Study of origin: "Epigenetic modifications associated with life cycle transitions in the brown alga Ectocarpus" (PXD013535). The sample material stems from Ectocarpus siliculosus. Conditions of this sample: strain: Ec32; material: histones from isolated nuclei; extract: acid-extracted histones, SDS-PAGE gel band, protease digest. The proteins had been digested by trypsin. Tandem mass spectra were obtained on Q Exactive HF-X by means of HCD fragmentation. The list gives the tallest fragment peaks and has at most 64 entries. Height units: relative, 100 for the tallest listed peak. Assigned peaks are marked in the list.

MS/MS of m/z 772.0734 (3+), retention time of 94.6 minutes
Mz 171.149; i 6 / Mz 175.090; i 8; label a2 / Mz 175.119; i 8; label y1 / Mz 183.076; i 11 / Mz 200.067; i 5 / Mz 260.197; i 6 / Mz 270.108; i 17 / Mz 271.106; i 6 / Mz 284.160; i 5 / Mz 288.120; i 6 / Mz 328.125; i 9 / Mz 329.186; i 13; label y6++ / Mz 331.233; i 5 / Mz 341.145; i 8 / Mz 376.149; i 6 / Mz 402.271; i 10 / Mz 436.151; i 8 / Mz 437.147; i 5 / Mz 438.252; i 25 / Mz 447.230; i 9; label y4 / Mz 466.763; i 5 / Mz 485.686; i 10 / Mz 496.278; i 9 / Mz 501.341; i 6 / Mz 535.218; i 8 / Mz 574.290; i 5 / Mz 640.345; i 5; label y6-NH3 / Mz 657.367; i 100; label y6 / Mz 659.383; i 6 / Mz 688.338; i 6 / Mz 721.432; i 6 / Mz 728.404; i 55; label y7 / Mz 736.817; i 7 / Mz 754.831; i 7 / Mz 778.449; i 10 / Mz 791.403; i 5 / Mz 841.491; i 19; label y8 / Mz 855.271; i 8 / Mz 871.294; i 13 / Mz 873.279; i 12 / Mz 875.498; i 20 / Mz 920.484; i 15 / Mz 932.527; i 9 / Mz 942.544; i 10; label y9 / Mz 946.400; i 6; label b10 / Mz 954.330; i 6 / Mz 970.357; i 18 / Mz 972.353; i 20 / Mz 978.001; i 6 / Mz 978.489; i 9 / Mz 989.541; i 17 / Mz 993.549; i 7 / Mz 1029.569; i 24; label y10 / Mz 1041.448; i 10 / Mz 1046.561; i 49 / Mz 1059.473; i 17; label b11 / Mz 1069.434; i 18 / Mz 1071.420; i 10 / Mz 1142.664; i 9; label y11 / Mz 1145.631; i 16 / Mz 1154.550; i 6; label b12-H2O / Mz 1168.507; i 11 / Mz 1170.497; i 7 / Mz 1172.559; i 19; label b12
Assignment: AMDGLGTNEGLIISTLAPLSNAR
Assignment confidence: fairly confident, 90%
Could also be: nothing close
Modifications: none; Molecular formula: C98H168N28O34S; Calculated mass: 2313.1998 Da; Share of listed intensity explained: 37%; Bond coverage: 10 of 22; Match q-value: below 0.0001; From protein: Annexin (Esi_0133_0048, D7FJE4); Protein positions: 459-481; Neutral mass: 2313.198 Da; Stretches of unproven order: A1-G10, P18-L19, S20-A22